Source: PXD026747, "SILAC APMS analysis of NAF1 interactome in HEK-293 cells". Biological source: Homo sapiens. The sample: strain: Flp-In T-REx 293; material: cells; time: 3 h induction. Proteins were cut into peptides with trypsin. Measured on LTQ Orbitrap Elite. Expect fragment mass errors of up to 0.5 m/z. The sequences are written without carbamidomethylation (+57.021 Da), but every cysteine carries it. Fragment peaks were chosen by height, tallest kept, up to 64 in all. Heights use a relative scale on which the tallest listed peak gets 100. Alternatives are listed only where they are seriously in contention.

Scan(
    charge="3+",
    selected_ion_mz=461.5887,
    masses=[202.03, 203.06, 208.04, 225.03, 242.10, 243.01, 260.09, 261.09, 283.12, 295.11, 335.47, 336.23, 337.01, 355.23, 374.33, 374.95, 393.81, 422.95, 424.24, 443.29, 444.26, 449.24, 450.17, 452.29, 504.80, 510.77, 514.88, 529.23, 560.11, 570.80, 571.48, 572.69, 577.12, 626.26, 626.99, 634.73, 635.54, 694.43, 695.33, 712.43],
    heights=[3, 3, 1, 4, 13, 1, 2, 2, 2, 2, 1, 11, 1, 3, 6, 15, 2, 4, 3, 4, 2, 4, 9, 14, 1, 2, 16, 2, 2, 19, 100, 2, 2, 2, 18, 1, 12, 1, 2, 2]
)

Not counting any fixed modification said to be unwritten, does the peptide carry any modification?
Yes. What should be reported: a SILAC label on K8 and a heavy SILAC label on R11.

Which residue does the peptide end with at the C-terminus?
Arginine (R)

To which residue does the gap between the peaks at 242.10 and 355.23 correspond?
With a residue mass of 113.08, leucine or isoleucine (L/I) matches the gap of 113.13.

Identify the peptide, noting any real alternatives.
LQLLEDDK[+4.0251]ENR[+6.0201]
ID confidence: 99%
Other contenders: none close

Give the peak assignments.
y3+ 424.24
y5++ 336.23
y6++ 393.81
y8++ 514.88
y9++ 571.48
y10++ 635.54
b2+ 242.10
b3+ 355.23
y7-H2O++ 449.24
b2-NH3+ 225.03
b4-H2O+ or y7-NH3++ 450.17